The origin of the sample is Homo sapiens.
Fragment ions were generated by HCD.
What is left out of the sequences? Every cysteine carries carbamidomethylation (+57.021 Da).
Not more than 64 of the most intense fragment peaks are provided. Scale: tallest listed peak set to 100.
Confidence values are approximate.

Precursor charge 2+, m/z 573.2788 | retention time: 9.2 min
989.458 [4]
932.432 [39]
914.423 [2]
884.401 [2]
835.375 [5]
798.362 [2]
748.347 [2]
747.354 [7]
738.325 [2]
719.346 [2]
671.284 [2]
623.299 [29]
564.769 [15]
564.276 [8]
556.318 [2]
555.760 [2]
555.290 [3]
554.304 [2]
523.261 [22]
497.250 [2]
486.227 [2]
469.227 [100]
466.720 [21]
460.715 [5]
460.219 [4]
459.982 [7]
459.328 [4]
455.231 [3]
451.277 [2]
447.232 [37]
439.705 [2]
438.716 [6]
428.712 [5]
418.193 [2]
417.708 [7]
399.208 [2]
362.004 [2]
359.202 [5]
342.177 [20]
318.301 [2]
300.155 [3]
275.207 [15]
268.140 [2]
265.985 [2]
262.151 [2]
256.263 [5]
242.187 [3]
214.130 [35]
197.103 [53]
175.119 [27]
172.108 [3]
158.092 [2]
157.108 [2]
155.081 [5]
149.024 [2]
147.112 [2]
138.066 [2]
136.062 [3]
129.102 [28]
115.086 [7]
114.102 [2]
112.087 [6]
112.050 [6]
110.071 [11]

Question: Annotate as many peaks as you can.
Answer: 175.119 -> y1, 262.151 -> y2, 399.208 -> y3, 623.299 -> y5, 738.325 -> y6, 835.375 -> y7, 418.193 -> y7++, 932.432 -> y8, 466.720 -> y8++, 214.130 -> b2, 523.261 -> b5, 747.354 -> b7, 884.401 -> b8, 486.227 -> b9++, 157.108 -> y1-H2O, 158.092 -> y1-NH3, 914.423 -> y8-H2O, 197.103 -> b2-NH3, 564.276 -> parent-H2O++, 564.769 -> parent-NH3++, 671.284 -> internal PPDSHH, 110.071 -> imm H, 112.087 -> imm R-NH3

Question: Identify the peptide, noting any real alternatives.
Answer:
* GRPPDSHHSR (99%)

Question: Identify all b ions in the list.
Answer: b2, b5, b7, b8 and b9.